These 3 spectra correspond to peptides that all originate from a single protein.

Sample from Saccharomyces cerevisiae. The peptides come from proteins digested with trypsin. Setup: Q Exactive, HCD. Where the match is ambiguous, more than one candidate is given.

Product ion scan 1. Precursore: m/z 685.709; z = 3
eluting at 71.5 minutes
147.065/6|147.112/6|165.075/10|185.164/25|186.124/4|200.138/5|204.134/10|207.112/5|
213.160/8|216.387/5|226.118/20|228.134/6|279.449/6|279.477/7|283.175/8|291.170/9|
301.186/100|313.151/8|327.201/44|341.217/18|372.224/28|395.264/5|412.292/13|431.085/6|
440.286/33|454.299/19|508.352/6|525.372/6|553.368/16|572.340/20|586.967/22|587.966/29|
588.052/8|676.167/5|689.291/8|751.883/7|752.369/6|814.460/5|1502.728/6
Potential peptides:
1. LVNLLPQSFNDELSLAPGK - confident
Ion assignments:
y3: 301.186
b3: 327.201
b4: 440.286
y4: 372.224
a2: 185.164
int. PQ: 226.118
y6: 572.340
int. NLL: 341.217
b5: 553.368
a4: 412.292
y2: 204.134
int. PQS: 313.151
int. PQSFND: 689.291
y3-H2O: 283.175
b2: 213.160
y14 2+: 751.883
int. NL: 228.134
a5: 525.372
y1: 147.112
y14: 1502.728
int. NL-CO: 200.138
y8: 814.460
y2-H2O: 186.124

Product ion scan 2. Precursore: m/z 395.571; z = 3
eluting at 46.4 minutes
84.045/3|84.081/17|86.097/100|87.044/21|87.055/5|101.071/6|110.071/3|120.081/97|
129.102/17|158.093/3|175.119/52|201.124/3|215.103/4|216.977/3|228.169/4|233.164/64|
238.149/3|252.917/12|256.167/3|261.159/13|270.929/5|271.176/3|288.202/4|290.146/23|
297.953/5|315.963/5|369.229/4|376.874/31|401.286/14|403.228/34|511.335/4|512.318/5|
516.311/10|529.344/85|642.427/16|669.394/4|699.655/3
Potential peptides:
1. VKVDLNILDR - confident
Ion assignments:
Imm-L/I: 86.097
y1: 175.119
y3: 403.228
y2: 290.146
Imm-K-NH3: 84.081
y4: 516.311
Imm-N: 87.055
b2: 228.169
b6: 669.394
y1-NH3: 158.093

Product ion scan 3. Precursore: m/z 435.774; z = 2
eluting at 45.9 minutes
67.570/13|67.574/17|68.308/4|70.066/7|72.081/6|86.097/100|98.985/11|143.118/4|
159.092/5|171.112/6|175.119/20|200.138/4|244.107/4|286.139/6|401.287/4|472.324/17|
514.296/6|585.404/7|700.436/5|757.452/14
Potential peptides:
1. LGDLALLR - confident
Ion assignments:
Imm-L/I: 86.097
y1: 175.119
y4: 472.324
y7: 757.452
y5: 585.404
b2: 171.112
b3: 286.139
y6: 700.436
y3: 401.287
a2: 143.118

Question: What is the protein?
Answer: Protein SSD1 (SSD1, P24276).

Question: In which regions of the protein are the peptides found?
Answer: LVNLLPQSFNDELSLAPGK (760-778), VKVDLNILDR (867-876), LGDLALLR (902-909).

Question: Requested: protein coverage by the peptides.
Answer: They account for 37 of the protein's 1250 residues (3%).